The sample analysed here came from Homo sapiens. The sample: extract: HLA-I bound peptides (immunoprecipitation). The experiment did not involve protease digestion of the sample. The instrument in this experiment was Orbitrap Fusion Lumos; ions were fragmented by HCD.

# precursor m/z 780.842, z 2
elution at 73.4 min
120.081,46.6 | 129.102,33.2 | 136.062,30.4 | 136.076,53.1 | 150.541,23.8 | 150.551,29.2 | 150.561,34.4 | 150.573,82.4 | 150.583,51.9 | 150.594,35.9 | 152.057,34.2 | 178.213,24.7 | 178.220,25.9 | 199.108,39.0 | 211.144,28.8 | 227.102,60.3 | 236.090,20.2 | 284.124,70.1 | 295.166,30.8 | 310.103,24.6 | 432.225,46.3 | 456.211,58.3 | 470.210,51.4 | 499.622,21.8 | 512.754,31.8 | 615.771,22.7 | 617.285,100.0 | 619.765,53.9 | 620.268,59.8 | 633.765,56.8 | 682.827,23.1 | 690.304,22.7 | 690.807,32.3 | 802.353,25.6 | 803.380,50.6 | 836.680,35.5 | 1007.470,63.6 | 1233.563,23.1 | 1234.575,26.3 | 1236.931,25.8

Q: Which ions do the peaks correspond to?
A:
- imm F, 120.08
- imm Y, 136.08
- int. PEG, 284.12
- y_2, 295.17
- b_3-H2O, 310.10
- y_3, 432.23
- y_10^2, 617.29
- b_11^2, 633.77
- b_12^2, 690.30
- b_12^2 iso1, 690.81
- y_6, 803.38
- y_8, 1007.47
- y_10, 1233.56
- y_10 iso1, 1234.58

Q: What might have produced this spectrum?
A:
1) [-17.0265]-QSEPEGFSHFHLY [confident]

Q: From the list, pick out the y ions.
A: y2, y3, y6, y8 and y10.

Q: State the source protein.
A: TBC1 domain family member 22B (TBC1D22B, Q9NU19), residues 431 to 443.

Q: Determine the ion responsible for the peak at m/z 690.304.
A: The annotation at m/z 690.304 is b_12^2, which stands for the first 12 residues (QSEPEGFSHFHL), charge 2+.

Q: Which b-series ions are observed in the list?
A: b11 and b12.